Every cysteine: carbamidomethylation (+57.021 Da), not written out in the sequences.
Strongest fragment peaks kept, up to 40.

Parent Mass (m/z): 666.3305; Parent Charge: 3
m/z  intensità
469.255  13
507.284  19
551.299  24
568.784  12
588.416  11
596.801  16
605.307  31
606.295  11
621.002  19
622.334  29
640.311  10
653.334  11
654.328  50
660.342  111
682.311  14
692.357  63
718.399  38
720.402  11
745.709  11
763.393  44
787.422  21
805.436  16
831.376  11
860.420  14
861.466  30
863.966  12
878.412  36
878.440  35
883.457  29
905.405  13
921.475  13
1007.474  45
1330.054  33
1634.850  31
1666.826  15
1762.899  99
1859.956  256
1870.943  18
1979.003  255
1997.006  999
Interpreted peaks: 507.284 y4 | 692.357 y6 | 763.393 y7 | 878.412 y8 | 1007.474 y9 | 596.801 y11^2 | 640.311 y12^2 | 1762.899 y16 | 1859.956 y17 | 605.307 b5 | 718.399 b6 | 805.436 b7 | 653.334 b12^2 | 860.420 y8-H2O | 921.475 y17-H2O^2 | 787.422 b7-H2O | 551.299 b10-H2O^2 | 660.342 prec-H2O^3 | 1997.006 prec
Peptide call: HPEQLISGKEDAANNFAR (high)
Modifications: none
Chemical formula: C85H133N27O29
Calculated monoisotopic mass: 1995.9763 Da
Error: -3.3 ppm
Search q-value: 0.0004
Residues the ladder does not order: E3-L5, G8-K9, A13-N14, N15-R18

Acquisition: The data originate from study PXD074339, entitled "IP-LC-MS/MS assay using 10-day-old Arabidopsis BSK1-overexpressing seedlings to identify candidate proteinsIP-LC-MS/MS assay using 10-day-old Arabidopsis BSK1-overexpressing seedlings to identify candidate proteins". Sample species: Arabidopsis thaliana. The sample: material: seedlings; time: 10 days; extract: anti-GFP immunoprecipitation. Peptides were generated by digestion with trypsin. The measurements used timsTOF Pro as the mass spectrometer and CID for fragmentation.